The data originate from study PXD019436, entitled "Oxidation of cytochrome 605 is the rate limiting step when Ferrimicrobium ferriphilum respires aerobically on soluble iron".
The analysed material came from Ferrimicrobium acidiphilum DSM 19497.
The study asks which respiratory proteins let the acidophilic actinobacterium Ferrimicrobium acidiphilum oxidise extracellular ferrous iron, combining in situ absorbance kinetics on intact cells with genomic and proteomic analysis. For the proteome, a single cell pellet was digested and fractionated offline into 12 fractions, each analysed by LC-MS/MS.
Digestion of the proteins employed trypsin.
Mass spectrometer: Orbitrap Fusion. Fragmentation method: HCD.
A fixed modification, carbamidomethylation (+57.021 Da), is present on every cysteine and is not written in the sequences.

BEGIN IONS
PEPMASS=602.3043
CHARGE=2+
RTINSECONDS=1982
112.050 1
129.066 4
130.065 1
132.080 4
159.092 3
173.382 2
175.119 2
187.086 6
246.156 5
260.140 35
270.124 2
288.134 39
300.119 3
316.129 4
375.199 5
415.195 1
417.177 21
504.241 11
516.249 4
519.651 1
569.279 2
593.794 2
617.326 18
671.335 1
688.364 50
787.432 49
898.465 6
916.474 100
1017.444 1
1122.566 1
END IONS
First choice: TWQ[+0.9840]VALQ[+0.9840]EAR
Confidence: confident, 99%
Chemical formula: C53H82N14O18; Precursor error: +0.7 ppm; Share of listed intensity explained: 93%; Protein's organism: Ferrimicrobium acidiphilum; Observed mass: 1202.594 Da
Fragment assignments: 175.119 -> y1+, 246.156 -> y2+, 375.199 -> y3+, 504.241 -> y4+, 617.326 -> y5+, 688.364 -> y6+, 787.432 -> y7+, 916.474 -> y8+, 288.134 -> b2+, 417.177 -> b3+, 516.249 -> b4+, 671.335 -> y6-NH3+, 898.465 -> y8-H2O+, 270.124 -> b2-H2O+, 260.140 -> a2+, 593.794 -> p-NH3++, 316.129 -> internal WQ[+0.9840], 415.195 -> internal WQ[+0.9840]V, 159.092 -> immonium W